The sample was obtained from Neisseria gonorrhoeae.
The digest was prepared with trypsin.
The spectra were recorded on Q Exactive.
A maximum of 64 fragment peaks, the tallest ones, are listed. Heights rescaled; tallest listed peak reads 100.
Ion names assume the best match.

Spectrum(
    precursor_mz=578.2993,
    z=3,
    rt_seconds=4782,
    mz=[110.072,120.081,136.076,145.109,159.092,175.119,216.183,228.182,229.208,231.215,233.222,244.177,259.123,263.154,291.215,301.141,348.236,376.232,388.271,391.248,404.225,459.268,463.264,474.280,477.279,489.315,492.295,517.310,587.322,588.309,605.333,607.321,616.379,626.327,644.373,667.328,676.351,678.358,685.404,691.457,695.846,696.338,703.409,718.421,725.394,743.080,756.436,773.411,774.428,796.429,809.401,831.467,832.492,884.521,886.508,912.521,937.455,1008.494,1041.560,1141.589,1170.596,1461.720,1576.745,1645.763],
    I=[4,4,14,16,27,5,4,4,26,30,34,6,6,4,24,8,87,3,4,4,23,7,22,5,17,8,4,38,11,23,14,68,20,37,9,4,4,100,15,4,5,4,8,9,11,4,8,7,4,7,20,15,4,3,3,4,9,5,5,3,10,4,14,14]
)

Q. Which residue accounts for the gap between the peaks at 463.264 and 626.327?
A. That is a gap of 163.063, so it matches tyrosine (Y) (residue mass 163.063).

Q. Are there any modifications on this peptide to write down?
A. Yes. What should be reported: an iTRAQ 4-plex tag on the N-terminus and an iTRAQ 4-plex tag on K13.

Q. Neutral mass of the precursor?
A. That works out to 1731.876 Da: (m/z − 1.00728) × 3.

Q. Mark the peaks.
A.
291.215 → y1 +K[iTRAQ4plex]
348.236 → y2 +G
463.264 → y3 +D
626.327 → y4 +Y
725.394 → y5 +V
796.429 → y6 +A
244.177 → b1 +[iTRAQ4plex]-V
391.248 → b2 +F
492.295 → b3 +T
607.321 → b4 +D
678.358 → b5 +A
809.401 → b6 +M
937.455 → b7 +Q
1008.494 → b8 +A
474.280 → b3-18
216.183 → a1
120.081 → imm(F)
136.076 → imm(Y)
145.109 → cleaved tag

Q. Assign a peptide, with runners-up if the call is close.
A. [iTRAQ4plex]-VFTDAMQAVYDGK[iTRAQ4plex] [0.99]
Likely also present: [iTRAQ4plex]-TSALVSAGWLQEGK[iTRAQ4plex], 3+, precursor 578.99. Ions: b3 404.225, y3 477.279, b4 517.310, b5 616.379, b6 703.409, y5 718.421, b8 831.467